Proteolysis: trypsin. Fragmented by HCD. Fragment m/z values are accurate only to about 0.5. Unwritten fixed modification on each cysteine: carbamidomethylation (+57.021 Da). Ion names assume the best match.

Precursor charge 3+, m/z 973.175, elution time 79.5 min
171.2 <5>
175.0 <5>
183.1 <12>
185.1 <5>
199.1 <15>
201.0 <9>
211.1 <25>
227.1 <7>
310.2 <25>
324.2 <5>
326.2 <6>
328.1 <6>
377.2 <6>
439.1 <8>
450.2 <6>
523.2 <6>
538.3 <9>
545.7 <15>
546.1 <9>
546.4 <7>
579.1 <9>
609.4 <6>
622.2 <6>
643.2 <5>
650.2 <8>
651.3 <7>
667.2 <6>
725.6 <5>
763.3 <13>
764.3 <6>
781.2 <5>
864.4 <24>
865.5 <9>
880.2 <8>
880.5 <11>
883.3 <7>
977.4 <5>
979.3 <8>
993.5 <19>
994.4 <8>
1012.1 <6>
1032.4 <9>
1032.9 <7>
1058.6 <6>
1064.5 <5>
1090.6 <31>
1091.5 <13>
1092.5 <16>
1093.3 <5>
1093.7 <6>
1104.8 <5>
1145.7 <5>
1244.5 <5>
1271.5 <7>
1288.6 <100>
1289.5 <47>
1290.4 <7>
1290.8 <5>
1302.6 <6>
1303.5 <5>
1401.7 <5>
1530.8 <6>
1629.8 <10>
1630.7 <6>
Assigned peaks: 175.0 [y1] | 450.2 [y3] | 579.1 [y4] | 650.2 [y5] | 763.3 [y6] | 864.4 [y7] | 993.5 [y8] | 1090.6 [y9] | 545.7 [y9^2+] | 1288.6 [y11] | 1401.7 [y26^2+] | 439.1 [b4] | 538.3 [b5] | 1530.8 [b15] | 1629.8 [b16] | 1271.5 [y11-17] | 211.1 [b2-18] | 201.0 [a2] | 1032.4 [y19-17^2+ or y19-18^2+] | 764.3 [y6 isotope] | 865.5 [y7 isotope] | 994.4 [y8 isotope] | 1091.5 [y9 isotope] | 1289.5 [y11 isotope] | 1630.7 [b16 isotope]
Candidate sequences:
1. DIPLVLVSGNHDVGNVPTPETIAEFQR (confidence 99%)
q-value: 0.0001